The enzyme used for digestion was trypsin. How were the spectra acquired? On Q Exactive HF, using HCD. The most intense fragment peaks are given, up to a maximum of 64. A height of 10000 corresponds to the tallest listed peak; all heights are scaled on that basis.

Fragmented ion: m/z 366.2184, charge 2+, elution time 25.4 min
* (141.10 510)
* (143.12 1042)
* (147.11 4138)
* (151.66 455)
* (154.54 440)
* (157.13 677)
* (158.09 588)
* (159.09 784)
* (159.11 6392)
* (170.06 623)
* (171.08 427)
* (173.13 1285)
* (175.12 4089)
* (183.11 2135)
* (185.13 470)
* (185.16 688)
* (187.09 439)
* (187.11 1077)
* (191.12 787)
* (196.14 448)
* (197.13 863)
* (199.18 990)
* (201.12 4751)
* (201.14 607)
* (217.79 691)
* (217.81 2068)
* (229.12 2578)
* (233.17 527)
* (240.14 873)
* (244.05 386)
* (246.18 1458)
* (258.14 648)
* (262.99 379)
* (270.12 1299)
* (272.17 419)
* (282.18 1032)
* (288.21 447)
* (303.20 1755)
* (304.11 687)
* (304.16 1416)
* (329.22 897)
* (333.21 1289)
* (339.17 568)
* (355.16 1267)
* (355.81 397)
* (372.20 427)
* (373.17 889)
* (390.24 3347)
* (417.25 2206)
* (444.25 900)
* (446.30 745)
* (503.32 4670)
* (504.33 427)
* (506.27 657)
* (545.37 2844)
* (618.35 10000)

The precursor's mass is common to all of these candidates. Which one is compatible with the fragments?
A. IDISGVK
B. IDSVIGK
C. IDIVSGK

A
Count the b and y ions that match: 7 for A, 4 for B and 5 for C.

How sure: 95%
Ions assigned:
618.35 y6
201.12 a2
503.32 y5
147.11 y1
390.24 y4
229.12 b2
303.20 y3
246.18 y2
187.11 y4-NH3^2+
373.17 int(DISG)
240.14 int(ISG-H2O)
258.14 int(ISG)